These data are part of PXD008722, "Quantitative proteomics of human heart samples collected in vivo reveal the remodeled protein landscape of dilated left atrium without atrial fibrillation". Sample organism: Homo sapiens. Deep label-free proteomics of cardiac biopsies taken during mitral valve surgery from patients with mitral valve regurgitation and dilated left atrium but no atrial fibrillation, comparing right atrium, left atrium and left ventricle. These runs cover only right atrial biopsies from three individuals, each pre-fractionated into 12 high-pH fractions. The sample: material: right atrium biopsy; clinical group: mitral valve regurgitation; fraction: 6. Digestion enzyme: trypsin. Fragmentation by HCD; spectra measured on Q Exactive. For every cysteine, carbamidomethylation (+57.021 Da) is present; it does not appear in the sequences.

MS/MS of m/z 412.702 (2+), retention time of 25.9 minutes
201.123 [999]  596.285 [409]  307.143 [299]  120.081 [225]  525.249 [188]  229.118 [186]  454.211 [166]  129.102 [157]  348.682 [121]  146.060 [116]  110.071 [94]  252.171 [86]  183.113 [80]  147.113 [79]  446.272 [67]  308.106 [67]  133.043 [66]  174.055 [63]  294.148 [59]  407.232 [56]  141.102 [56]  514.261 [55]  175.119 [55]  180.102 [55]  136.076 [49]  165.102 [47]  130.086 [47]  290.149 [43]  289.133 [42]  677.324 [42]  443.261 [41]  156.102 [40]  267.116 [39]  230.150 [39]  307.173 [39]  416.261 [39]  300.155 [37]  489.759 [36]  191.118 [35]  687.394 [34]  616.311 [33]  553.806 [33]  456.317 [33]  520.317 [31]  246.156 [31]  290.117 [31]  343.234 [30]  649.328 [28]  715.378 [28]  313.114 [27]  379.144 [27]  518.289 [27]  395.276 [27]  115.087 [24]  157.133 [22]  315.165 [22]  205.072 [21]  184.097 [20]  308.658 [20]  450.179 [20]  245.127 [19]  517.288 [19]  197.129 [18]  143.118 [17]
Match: DLAAFCK (very high, 98%)
Mods: only the fixed ones
Theoretical neutral mass: 823.3898 Da
Explained intensity: 61%
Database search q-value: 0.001
From protein: Spectrin beta chain, erythrocytic (SPTB, P11277)
Organism: Homo sapiens
Neutral mass: 823.389 Da
Explained peaks:
201.123 a2
596.285 y5
307.143 y2
120.081 F immonium
525.249 y4
229.118 b2
454.211 y3
129.102 y1-H2O
147.113 y1
308.106 FC internal
133.043 C(cam) immonium
130.086 y1-NH3
290.149 AAF internal
289.133 y2-H2O
300.155 b3
290.117 y2-NH3
379.144 AFC internal
450.179 AAFC internal